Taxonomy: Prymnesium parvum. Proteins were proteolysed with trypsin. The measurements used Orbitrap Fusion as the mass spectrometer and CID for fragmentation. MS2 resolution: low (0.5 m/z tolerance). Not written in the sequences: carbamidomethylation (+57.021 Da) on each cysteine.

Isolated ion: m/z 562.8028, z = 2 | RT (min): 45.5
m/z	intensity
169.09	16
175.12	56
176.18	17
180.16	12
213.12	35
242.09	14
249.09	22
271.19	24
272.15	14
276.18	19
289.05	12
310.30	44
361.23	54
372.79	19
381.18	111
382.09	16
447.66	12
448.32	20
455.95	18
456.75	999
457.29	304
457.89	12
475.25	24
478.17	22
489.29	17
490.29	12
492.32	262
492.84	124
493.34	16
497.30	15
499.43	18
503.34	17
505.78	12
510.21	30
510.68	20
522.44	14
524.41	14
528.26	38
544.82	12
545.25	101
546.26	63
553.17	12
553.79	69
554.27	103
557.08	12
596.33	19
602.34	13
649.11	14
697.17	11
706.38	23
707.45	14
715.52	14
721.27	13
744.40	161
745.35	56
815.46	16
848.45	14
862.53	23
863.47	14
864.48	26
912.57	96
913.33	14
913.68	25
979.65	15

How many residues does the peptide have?
Length: 11 residues.

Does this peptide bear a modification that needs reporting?
Yes, the following: acetylation on the N-terminus.

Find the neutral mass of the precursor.
The value is 1123.591 Da, the product of (m/z − 1.00728) and 2.

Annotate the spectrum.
[(175.12, "y1"), (475.25, "y4"), (744.40, "y7"), (912.57, "y9"), (456.75, "y9++"), (492.32, "y10++"), (213.12, "b2"), (310.30, "b3"), (381.18, "b4"), (478.17, "b5"), (528.26, "y5-H2O"), (553.79, "p-H2O++"), (382.09, "b4 iso1"), (745.35, "y7 iso1")]

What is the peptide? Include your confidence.
(ac)-VAPAPTAAQTR (firm)

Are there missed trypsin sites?
Count: 0.

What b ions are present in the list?
b2, b3, b4 and b5.

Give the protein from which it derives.
ATP-grasp domain-containing protein (AB1Y20_020128, A0AB34JWF2), residues 2 to 12.

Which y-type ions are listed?
y1, y4, y7, y9 and y10.